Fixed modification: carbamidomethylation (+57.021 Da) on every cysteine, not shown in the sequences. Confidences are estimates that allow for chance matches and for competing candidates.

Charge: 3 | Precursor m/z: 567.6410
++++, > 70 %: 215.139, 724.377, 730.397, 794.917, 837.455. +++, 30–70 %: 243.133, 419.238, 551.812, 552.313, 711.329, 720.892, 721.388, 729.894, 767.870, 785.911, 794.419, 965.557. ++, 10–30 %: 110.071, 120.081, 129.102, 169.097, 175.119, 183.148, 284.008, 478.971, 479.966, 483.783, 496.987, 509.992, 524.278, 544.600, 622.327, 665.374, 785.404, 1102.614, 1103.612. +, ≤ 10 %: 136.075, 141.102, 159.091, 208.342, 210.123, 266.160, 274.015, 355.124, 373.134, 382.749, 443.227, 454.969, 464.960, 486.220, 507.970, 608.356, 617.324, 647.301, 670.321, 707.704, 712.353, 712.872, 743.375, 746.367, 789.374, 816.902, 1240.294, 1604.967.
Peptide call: LEENLHKLGTFPFR (99%)
Protein: 4-hydroxy-2-oxoglutarate aldolase, mitochondrial (HOGA1, Q86XE5)
Taxon: Homo sapiens
Neutral mass: 1699.901 Da
Peak labels:
ion	m/z
imm H	110.071
imm F	120.081
y1	175.119
y3++	210.123
a2	215.139
b2	243.133
internal HK	266.160
internal EEN-H2O	355.124
internal EEN	373.134
y3	419.238
b4	486.220
y9++	551.812
y9++ M+1	552.313
y10++	608.356
y11++	665.374
y12-H2O++	720.892
y12-NH3++	721.388
y6	724.377
y12++	729.894
y12++ M+1	730.397
y13-H2O++	785.404
y13-NH3++	785.911
y13++	794.419
y13++ M+1	794.917
y7	837.455
y8	965.557
y9	1102.614
y9 M+1	1103.612

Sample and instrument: Sample source (organism): Homo sapiens. The peptides come from proteins digested with trypsin. For these spectra the fragmentation method was HCD.